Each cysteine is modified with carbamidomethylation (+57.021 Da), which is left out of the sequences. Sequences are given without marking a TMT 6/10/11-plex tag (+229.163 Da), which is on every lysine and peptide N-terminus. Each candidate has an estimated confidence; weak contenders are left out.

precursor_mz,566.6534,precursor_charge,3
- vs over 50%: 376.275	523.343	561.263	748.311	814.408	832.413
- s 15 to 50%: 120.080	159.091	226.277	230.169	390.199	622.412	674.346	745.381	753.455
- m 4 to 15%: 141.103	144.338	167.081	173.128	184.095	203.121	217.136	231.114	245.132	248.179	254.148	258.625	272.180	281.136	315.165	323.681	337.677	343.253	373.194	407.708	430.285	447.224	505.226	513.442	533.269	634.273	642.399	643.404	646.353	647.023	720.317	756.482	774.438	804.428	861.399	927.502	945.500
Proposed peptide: CGNIASIMVFK (99%)
Precursor error: -1.6 ppm
Explained intensity: 64%
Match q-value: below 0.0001
Taxon: Homo sapiens
Labelled peaks: y1 +K = 376.275, y2 +F = 523.343, y3 +V = 622.412, y4 +M = 753.455, b1 +C = 390.199, b2 +G = 447.224, b3 +N = 561.263, b4 +I = 674.346, b5 +A = 745.381, b6 +S = 832.413, b7 +I = 945.500, b6-H2O = 814.408, b7-H2O = 927.502, a3 = 533.269, a4 = 646.353, internal MV-CO = 203.121, internal IM-CO = 217.136, internal MV = 231.114, internal IM = 245.132, Imm-F = 120.080, tag ion = 230.169

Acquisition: The origin of the sample is Homo sapiens. Sample conditions: strain: SaOS-2; material: osteosarcoma cells; tmt mix: MST4 overexpression and empty vector control, three replicates each. The digestion used trypsin. Which instrument and fragmentation? Orbitrap Fusion and HCD.